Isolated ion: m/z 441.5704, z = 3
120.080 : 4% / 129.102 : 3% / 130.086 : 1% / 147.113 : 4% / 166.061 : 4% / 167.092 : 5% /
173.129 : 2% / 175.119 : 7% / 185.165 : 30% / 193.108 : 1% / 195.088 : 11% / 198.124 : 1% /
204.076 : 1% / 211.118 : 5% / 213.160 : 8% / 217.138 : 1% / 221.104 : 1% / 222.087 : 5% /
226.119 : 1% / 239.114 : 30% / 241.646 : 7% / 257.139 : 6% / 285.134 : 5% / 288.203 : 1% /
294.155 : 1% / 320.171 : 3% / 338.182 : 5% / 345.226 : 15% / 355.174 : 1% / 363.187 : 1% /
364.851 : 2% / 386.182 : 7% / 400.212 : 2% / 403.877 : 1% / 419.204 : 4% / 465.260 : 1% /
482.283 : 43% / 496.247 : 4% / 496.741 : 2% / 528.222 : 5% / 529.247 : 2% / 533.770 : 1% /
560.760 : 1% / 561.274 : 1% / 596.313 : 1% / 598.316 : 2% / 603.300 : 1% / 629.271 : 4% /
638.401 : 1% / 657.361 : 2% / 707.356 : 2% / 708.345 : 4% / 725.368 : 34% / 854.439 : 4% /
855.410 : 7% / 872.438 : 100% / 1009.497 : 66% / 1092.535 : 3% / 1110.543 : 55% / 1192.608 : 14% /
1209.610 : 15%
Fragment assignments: 175.119 is y1 +R | 288.203 is y2 +L | 345.226 is y3 +G | 482.283 is y4 +H | 241.646 is y4²⁺ | 725.368 is y6 +QD | 363.187 is y6²⁺ | 872.438 is y7 +F | 1009.497 is y8 +H | 1110.543 is y9 +T | 1209.610 is y10 +V | 403.877 is y10³⁺ | 213.160 is b2 +IV | 465.260 is y4-NH3 | 707.356 is y6-H2O | 708.345 is y6-NH3 | 855.410 is y7-NH3 | 496.247 is y8-H2O²⁺ | 496.741 is y8-NH3²⁺ | 1092.535 is y9-H2O | 185.165 is a2 | 167.092 is internal HG-CO | 195.088 is internal HG | 211.118 is internal TH-CO | 221.104 is internal TH-H2O | 239.114 is internal TH | 257.139 is internal HF-CO | 285.134 is internal HF | 320.171 is internal VTH-H2O | 338.182 is internal VTH | 386.182 is internal THF | 528.222 is internal HFQD | 120.080 is imm. F
Candidates, best first: {"IVTHFQDHGLR": "99%"}
Calculated monoisotopic mass: 1321.6891 Da
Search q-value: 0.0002
Protein match: Nucleoside diphosphate kinase 7-like (LOC113501778, A0A7E5WF89)
Protein positions: 111-121
Taxon: Trichoplusia ni
Precursor neutral mass: 1321.689 Da

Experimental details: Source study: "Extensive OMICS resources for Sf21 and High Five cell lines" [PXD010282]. The study's record names Spodoptera frugiperda and Trichoplusia ni. Experimental condition: strain: High Five; material: cells; extract: tryptic peptides, high pH reversed-phase prefractionated; method: MaxQuant Andromeda peak list, HCD FTMS. Peptides were produced with trypsin as the protease. Fragment peaks have been charge-reduced to 1+ wherever their charge could be determined.